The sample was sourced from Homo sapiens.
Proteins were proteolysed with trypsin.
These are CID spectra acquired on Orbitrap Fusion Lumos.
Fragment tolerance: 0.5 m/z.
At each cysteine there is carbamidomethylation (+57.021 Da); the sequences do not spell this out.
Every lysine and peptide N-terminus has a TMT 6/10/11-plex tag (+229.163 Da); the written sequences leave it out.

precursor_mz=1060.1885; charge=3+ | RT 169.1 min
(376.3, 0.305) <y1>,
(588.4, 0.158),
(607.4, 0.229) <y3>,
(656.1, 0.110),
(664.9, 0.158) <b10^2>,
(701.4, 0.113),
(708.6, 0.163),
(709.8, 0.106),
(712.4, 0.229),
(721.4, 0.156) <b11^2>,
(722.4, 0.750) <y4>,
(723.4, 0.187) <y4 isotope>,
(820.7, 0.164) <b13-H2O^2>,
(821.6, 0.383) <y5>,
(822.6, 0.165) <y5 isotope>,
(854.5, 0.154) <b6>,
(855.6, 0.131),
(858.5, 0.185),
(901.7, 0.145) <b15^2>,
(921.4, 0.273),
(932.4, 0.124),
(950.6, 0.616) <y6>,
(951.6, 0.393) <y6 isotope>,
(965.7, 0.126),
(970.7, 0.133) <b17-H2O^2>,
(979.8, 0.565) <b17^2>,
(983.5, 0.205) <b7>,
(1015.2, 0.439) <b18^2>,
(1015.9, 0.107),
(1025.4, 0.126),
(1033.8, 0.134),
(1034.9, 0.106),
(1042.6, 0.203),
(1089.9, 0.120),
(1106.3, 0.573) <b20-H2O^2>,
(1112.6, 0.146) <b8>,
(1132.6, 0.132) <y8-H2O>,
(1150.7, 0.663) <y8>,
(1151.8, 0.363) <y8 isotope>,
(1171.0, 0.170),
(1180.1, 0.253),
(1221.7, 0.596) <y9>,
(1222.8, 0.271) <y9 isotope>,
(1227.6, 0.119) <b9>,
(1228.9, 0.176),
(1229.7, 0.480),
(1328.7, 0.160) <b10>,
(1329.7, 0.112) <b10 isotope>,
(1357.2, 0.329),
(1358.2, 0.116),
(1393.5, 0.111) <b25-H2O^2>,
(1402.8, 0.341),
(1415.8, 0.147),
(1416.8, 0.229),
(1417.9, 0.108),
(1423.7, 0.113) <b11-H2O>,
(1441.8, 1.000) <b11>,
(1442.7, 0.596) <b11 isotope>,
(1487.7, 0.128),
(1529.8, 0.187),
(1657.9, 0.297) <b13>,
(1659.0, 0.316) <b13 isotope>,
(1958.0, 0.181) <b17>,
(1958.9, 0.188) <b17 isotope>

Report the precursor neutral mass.
3177.544 Da, calculated as (m/z − 1.00728) × 3.

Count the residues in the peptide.
The peptide is 26 residues long.

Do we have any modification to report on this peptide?
No reportable modification.

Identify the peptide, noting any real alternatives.
AGGYYLEEDTLSEGSGVASLEVDCAK
How sure: 0.99